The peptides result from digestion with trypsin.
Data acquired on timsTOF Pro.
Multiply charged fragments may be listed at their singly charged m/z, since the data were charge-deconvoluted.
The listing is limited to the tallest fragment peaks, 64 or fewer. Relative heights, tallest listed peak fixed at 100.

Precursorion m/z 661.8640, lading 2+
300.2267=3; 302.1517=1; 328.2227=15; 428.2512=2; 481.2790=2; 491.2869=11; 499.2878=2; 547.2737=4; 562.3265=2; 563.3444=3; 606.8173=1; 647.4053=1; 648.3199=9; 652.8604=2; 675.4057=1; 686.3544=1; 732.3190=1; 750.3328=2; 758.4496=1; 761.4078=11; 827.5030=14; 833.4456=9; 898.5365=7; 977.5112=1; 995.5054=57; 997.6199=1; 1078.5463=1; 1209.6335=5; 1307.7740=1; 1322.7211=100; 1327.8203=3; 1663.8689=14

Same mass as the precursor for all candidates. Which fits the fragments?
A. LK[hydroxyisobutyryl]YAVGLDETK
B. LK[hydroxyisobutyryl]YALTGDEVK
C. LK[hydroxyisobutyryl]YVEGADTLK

B.

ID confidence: fairly confident
Fragment matches:
m/z 1322.7211: precursor
m/z 995.5054: y9
m/z 328.2227: b2
m/z 491.2869: b3
m/z 761.4078: y7
m/z 648.3199: y6
m/z 1209.6335: y10
m/z 547.2737: y5
m/z 300.2267: a2
m/z 562.3265: b4
m/z 652.8604: precursor-H2O^2
m/z 675.4057: b5
m/z 758.4496: b6-H2O